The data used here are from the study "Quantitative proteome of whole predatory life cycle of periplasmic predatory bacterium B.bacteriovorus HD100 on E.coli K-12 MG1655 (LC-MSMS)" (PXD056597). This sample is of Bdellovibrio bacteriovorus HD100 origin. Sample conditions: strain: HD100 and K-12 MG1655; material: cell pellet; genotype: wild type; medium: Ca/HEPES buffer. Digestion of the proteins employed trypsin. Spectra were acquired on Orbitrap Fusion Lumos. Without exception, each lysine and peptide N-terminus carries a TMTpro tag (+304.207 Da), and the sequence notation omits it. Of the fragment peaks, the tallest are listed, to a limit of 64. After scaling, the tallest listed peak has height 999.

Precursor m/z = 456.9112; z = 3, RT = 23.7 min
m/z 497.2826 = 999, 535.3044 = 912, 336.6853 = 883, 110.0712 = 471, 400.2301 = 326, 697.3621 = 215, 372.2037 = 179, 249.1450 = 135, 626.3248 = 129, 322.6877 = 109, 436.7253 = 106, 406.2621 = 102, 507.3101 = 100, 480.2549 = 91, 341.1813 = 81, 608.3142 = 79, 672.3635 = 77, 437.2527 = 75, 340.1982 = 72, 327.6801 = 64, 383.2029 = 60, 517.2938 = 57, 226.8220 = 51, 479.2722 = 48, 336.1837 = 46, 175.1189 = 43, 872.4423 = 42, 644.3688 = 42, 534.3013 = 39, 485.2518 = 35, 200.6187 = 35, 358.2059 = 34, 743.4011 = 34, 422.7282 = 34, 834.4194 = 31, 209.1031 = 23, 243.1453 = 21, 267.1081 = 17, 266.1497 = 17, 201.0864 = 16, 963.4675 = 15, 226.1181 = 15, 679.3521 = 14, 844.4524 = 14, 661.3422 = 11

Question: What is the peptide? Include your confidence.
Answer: TEHAEPPAGR
Confidence: 0.99

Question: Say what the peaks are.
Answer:
110.0712: immonium H
175.1189: y1+
200.6187: y4++
201.0864: int(AE)
209.1031: int(HA)
226.1181: int(PAG)
249.1450: y5++
266.1497: int(PPA)
267.1081: int(EH)
327.6801: b3-H2O++
336.6853: b3++
372.2037: b4++
383.2029: y4-NH3+
400.2301: y4+
406.2621: b1+
436.7253: b5++
480.2549: y5-NH3+
485.2518: b6++
497.2826: y5+
507.3101: a2+
517.2938: b2-H2O+
535.3044: b2+
608.3142: y6-H2O+
626.3248: y6+
644.3688: a3+
672.3635: b3+
679.3521: y7-H2O+
697.3621: y7+
743.4011: b4+
834.4194: y8+
844.4524: a5+
872.4423: b5+
963.4675: y9+

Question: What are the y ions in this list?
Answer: y1, y4, y5, y6, y7, y8 and y9.